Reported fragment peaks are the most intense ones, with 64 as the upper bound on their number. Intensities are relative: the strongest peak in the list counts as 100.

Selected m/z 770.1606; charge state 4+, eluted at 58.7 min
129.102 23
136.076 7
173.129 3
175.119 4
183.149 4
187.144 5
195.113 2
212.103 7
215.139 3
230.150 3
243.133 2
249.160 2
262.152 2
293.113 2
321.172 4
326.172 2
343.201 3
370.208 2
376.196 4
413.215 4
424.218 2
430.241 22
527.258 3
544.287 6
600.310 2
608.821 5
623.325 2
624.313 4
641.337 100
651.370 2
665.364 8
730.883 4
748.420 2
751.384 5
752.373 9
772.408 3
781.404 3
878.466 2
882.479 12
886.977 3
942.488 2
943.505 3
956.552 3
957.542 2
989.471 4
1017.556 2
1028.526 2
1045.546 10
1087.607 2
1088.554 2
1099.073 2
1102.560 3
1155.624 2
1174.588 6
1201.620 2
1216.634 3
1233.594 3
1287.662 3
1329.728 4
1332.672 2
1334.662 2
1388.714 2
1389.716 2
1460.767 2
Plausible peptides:
1) KVDVTSRAVMEIMTKTIEYLQPNPASR (99%)
Chemical formula: C133H225N37O42S2
Theoretical neutral mass: 3076.6049 Da
Mass error: +2.7 ppm
Explained intensity: 80%
Backbone bonds with an ion: 17 of 26
Taxon: Homo sapiens
Observed mass: 3076.613 Da
Ion assignments:
y6	641.337
y4	430.241
y8	882.479
y9	1045.546
y7-17	752.373
b12^2	665.364
imm. Y	136.076
int PN	212.103
y10	1174.588
y5	544.287
b11^2	608.821
y7-18	751.384
int TI-28	187.144
y4-17	413.215
b13^2	730.883
y6-17	624.313
y1	175.119
y6^2	321.172
b12	1329.728
y7-18^2	376.196
b11	1216.634
int TI	215.139
b9	956.552
y19-17^2	1102.560
b14-18^2	772.408
y11	1287.662
y5-17	527.258
b14^2	781.404
b17-18^2	943.505
int TK	230.150
b3	343.201
b16-18^2	886.977
y12 iso1	1389.716
b11-17^2	600.310
y12	1388.714
y2	262.152
b13	1460.767
int EI	243.133
y6-18	623.325
b3-17	326.172
y9-17	1028.526
b10	1087.607
int EY	293.113

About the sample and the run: Sampled organism(s): Homo sapiens. Protein digestion was performed with trypsin. Fragmentation: HCD.